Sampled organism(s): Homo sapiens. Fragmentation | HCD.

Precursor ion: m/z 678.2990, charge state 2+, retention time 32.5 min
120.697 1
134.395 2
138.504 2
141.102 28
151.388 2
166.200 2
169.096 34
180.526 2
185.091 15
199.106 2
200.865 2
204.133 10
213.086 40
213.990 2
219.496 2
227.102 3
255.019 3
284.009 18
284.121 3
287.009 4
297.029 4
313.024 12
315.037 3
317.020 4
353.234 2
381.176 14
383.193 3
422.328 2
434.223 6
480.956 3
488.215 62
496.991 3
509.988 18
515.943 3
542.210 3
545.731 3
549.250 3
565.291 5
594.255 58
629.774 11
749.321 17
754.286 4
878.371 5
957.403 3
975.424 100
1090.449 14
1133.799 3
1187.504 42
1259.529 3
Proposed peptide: PAPDPEAEDTEGK, 99%
Monoisotopic mass: 1354.5889 Da; Error: -4.0 ppm; Matched intensity: 77%; Backbone bonds with an ion: 8 of 12; Species: Homo sapiens
Fragment annotation: 141.102 (a2) | 169.096 (b2) | 185.091 (int(PD-CO)) | 199.106 (int(PE-CO)) | 204.133 (y2) | 213.086 (int(PD)) | 227.102 (int(PE)) | 284.121 (int(APD)) | 381.176 (b4) | 434.223 (y4) | 488.215 (y9++) | 542.210 (int(PEAED)) | 545.731 (y10++) | 549.250 (y5) | 594.255 (y11++) | 629.774 (y12++) | 878.371 (y8) | 975.424 (y9) | 1090.449 (y10) | 1187.504 (y11)